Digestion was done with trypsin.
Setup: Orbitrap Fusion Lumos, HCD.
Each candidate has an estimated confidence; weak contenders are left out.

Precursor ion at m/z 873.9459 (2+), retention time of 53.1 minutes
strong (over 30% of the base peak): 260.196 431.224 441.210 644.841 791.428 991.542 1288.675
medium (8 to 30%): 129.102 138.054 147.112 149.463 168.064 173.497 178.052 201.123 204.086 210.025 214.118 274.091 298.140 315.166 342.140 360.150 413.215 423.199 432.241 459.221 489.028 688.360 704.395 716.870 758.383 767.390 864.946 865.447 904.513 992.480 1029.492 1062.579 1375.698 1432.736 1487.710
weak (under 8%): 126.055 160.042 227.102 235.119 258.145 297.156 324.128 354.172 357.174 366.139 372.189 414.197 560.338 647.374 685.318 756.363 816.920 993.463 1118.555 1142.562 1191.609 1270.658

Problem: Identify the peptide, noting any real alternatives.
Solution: GGVTGSPEASISGSKGDLK (99%)

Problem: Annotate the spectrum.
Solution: 1288.68 = y13; 644.84 = y13++; 791.43 = y8; 260.20 = y2; 441.21 = b6-H2O; 431.22 = a6; 991.54 = y10; 459.22 = b6; 767.39 = y16++; 865.45 = precursor-NH3++; 315.17 = b4; 1062.58 = y11; 864.95 = precursor-H2O++; 129.10 = y1-H2O; 1432.74 = y15; 688.36 = y14++; 904.51 = y9; 704.40 = y7; 214.12 = b3; 432.24 = y4; 716.87 = y15++; 298.14 = internal-PEA; 147.11 = y1; 1375.70 = y14; 758.38 = y16-H2O++; 1487.71 = b17; 201.12 = internal-VT; 1191.61 = y12; 372.19 = b5; 227.10 = internal-PE; 1270.66 = y13-H2O; 685.32 = b8; 756.36 = b9; 258.15 = internal-GVT; 816.92 = y17++; 560.34 = y5; 297.16 = b4-H2O; 354.17 = b5-H2O; 647.37 = y6

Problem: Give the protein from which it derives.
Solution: AHNAK nucleoprotein (Ahnak, E9Q616), residues 5499 to 5517.

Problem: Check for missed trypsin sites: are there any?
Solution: 1: after K15.

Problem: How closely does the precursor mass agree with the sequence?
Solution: Error in ppm: -1.3 (calculated m/z 873.9471).